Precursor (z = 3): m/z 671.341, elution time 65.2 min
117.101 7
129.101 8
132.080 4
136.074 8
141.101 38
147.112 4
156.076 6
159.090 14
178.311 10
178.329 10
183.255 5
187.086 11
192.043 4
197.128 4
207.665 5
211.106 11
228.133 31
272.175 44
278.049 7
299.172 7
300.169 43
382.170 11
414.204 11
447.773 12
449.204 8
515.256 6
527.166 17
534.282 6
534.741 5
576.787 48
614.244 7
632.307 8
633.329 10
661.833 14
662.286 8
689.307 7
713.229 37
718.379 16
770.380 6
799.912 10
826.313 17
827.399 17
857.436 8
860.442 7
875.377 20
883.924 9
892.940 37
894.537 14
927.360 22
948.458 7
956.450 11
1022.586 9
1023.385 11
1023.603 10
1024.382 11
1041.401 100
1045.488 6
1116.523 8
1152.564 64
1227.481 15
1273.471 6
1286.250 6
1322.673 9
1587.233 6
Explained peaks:
y1 +H: 156.08
y3 +PE: 382.17
y6 +PYK: 770.38
y7 +G: 827.40
y8 +E: 956.45
y10 +PV: 1152.56
y10++: 576.79
y11++ +L: 633.33
y12 +G: 1322.67
y12++: 661.83
y13++ +L: 718.38
y14++ +Y: 799.91
y15++ +D: 857.44
y16++ +A: 892.94
b2 +VQ: 228.13
b3 +A: 299.17
b4 +D: 414.20
b8: 860.44
y16-H2O++: 883.92
y17-NH3++: 948.46
b2-NH3: 211.11
internal DYLG: 449.20
Imm-Y: 136.07
Best match: VQADYLGLPVEGPYKPEH - 99%
PTMs: none
Elemental formula: C93H138N22O28
Matched intensity: 38%
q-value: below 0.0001
Peptide ends: one end was not made by the enzyme

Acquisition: Species listed for the study: Yarrowia lipolytica and Rhodotorula toruloides. Sample conditions: strain: IFO0880; material: cells; method: label-free data-dependent acquisition, Orbitrap Fusion Lumos. For digestion, trypsin was used. Fragmentation was done with HCD.